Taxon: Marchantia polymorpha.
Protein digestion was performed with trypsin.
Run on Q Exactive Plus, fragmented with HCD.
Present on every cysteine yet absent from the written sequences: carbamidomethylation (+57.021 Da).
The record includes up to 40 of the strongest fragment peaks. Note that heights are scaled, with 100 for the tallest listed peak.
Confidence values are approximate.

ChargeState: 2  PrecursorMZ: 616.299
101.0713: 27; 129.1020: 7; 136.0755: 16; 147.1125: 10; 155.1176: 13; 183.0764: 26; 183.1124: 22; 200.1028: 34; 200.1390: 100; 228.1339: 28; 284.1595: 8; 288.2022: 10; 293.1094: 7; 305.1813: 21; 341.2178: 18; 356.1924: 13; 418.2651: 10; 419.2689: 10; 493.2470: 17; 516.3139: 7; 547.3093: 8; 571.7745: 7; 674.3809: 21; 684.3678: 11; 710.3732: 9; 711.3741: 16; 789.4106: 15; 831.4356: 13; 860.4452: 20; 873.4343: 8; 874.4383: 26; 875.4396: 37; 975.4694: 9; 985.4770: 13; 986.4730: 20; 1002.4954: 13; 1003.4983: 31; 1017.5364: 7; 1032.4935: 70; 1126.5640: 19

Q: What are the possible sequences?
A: AQGDADSALDRL
P(correct): 99%
Other contenders: n/a

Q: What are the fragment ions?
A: 1032.49 = y10+; 200.10 = b2+; 101.07 = imm(Q); 183.08 = b2-NH3+; 674.38 = y6+; 860.45 = y8+; 789.41 = y7+; 288.20 = y2+; 975.47 = y9+; 516.31 = y4+; 571.77 = y11-H2O++

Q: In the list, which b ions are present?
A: b2.

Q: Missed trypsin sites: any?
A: Uncut after R11; total 1.